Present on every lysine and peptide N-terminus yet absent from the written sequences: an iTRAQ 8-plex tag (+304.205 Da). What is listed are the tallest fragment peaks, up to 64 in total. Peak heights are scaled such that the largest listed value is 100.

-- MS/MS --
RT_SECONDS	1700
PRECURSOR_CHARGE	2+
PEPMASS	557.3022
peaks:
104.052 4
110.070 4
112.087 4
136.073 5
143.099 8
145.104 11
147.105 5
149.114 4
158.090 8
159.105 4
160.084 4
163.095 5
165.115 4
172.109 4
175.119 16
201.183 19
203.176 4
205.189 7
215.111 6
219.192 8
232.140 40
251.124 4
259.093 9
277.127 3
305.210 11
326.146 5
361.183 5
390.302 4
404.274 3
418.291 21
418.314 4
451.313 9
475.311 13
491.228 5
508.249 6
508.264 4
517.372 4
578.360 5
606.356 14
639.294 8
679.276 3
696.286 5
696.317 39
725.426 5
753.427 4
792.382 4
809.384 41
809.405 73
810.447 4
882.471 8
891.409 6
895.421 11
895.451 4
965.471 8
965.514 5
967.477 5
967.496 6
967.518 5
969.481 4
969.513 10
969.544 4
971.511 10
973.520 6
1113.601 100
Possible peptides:
1) LGMFEGR (99%)
Modifications: only the fixed ones; Share of listed intensity explained: 48%; Bond coverage: 6 of 6; Source protein: KaiC-like domain-containing protein (TEU_00720, A0A097QR71); Residues: 132-138; Measured neutral mass: 1112.590 Da; Stretches of unproven order: none
Marked peaks: parent (1113.601), y2 (232.140), y6 (696.317), b1 (418.291), y1 (175.119), b3 (606.356), b2 (475.311), intact tag (305.210), y5 (639.294), b5 (882.471), y1-NH3 (158.090), y4 (508.249), y2-NH3 (215.111), y3 (361.183), y4-NH3 (491.228), a3 (578.360), a4 (725.426), b4 (753.427), a1 (390.302), imm. M (104.052), imm. R-NH3 (112.087), y6-NH3 (679.276)

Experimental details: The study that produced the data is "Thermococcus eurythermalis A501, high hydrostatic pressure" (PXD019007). Taxonomy: Thermococcus eurythermalis. Quantitative proteomics of the hyperthermophilic, piezophilic archaeon Thermococcus eurythermalis A501 under extreme stresses, here high hydrostatic pressure. Cells grown at 40 MPa (at 85°C and 95°C) were compared with the optimal condition (85°C, pH 7, 2.3% NaCl, 10 MPa), using quadruplicate cultures and 8-plex iTRAQ labelling. Digestion was done with trypsin. Instrument = TripleTOF 5600.